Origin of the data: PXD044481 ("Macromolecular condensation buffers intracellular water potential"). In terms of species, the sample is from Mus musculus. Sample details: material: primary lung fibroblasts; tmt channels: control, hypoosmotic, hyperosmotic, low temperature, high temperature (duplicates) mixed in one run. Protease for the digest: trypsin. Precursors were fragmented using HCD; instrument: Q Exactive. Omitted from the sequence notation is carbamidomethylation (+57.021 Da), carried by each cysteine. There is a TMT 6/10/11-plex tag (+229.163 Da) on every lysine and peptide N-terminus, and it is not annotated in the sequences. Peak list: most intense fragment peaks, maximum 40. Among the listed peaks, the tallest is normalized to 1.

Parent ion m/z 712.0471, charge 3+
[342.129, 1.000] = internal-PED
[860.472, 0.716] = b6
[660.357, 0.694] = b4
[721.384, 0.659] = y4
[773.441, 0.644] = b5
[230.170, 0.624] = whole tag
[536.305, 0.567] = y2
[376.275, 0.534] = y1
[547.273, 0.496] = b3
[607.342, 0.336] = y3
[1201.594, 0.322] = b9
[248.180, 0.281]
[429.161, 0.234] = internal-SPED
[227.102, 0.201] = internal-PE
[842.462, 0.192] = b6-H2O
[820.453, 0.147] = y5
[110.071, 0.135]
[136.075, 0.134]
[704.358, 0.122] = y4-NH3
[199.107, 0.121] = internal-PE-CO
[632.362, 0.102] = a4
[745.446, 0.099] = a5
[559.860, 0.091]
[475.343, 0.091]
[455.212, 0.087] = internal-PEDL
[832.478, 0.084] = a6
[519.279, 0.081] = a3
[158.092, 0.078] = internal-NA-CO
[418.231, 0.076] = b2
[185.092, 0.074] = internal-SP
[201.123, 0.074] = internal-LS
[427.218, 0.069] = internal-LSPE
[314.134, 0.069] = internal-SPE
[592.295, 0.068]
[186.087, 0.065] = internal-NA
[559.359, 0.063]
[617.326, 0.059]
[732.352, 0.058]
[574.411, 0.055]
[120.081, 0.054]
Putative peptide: GMELLSPEDLVNACK
Confidence in the match: very high, 99%
Elemental formula: C86[13C]8H158N20[15N]2O29S2
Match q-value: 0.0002
Protein match: Vacuolar protein-sorting-associated protein 36 (Vps36, Q91XD6)
Organism: Mus musculus
Observed mass: 2133.119 Da